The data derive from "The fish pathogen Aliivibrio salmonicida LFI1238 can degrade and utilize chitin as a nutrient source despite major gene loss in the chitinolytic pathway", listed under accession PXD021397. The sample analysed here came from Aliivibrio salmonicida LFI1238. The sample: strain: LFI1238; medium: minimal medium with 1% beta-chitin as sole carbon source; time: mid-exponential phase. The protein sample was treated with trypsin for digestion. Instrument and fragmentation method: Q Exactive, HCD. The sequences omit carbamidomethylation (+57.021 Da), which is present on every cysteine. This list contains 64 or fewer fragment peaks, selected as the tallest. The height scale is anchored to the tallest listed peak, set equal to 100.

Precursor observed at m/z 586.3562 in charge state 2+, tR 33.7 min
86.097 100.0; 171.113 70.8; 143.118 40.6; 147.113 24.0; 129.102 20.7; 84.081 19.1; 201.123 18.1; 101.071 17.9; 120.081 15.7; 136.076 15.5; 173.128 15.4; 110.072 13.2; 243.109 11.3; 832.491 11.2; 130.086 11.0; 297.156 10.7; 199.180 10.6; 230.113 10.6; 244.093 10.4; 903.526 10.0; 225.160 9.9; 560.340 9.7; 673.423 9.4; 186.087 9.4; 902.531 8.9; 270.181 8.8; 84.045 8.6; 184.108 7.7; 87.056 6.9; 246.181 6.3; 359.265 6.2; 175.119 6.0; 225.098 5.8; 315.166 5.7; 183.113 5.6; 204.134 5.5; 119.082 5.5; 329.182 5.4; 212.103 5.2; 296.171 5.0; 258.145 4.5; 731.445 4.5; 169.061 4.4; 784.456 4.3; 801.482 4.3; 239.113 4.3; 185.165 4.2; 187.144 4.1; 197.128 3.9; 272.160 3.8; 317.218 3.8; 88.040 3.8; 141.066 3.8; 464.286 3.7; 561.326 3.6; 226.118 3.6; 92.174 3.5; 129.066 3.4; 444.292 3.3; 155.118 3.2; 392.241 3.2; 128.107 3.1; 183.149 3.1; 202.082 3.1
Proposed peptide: VAVTQLSNLVK (0.99)
PTMs: none | Precursor mass error: +0.5 ppm | Backbone bonds with an ion: 8 of 10 | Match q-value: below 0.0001 | From protein: Beta-ketoacyl-[acyl-carrier-protein] synthase III (fabH, B6EIZ8) | Position in protein: 215-225 | Species: Aliivibrio salmonicida | Order taken from the database: V1-A2, S7-N8
Marked peaks: 147.113 (y1 +K), 246.181 (y2 +V), 359.265 (y3 +L), 560.340 (y5 +SN), 673.423 (y6 +L), 801.482 (y7 +Q), 902.531 (y8 +T), 171.113 (b2 +VA), 270.181 (b3 +V), 129.102 (y1-H2O), 130.086 (y1-NH3), 272.160 (y5-NH3++), 784.456 (y7-NH3), 392.241 (y7-H2O++), 143.118 (a2), 173.128 (internal VT-CO), 183.113 (internal VT-H2O), 201.123 (internal VT), 202.082 (internal SN), 212.103 (internal TQ-H2O), 230.113 (internal TQ), 297.156 (internal LSN-H2O), 315.166 (internal LSN), 329.182 (internal VTQ), 84.045 (imm. Q-NH3), 84.081 (imm. K-NH3), 86.097 (imm. L/I), 87.056 (imm. N), 101.071 (imm. Q), 903.526 (y8 isotope)